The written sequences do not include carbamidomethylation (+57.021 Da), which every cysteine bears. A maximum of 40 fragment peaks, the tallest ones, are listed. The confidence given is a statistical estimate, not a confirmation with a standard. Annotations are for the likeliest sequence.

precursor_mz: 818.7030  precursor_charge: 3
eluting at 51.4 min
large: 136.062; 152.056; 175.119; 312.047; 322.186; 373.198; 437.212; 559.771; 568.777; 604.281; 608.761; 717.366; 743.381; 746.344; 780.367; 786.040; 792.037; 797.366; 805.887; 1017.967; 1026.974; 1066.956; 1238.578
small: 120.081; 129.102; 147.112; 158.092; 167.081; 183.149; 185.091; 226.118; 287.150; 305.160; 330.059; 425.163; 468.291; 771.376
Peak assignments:
ion	m/z
y(1) +R	175.119
y(2) +F	322.186
y(3) +D	437.212
y(6) +PPD	746.344
y(9)^2+ +FRS[+79.9663]	608.761
b(6)	743.381
b(11)	1238.578
b(13)^2+ +FR	771.376
b(18)^2+	1066.956
y(1)-NH3	158.092
y(2)-NH3	305.160
y(9)-H3PO4^2+	559.771
b(14)-H3PO4^2+	805.887
b(18)-H3PO4^2+	1017.967
a(2)	183.149
p-H3PO4^3+	786.040
int(PPDD)	425.163
Imm-F	120.081
Ranking:
* LPDNFRPPGEDFRS[+79.9663]PPDDFR, 0.90
Modified residues: phosphorylation on S14; Elemental formula: C106H153N30O36P; Monoisotopic mass: 2453.0801 Da; Share of listed intensity explained: 70%; Bond coverage: 7 of 19; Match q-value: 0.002; From protein: RNA-binding protein 12B (RBM12B, Q8IXT5); Species: Homo sapiens; Measured neutral mass: 2453.087 Da; Stretches of unproven order: L1-R6, P7-D11, F12-R13, P15-D17

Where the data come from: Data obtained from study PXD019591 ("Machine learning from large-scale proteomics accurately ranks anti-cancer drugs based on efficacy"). Taxon: Homo sapiens. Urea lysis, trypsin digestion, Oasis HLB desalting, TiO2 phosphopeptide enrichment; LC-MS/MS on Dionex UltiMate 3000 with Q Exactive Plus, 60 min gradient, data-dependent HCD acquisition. Sample details: material: cancer cell line. The protease used was trypsin. MS/MS acquired on Q Exactive Plus.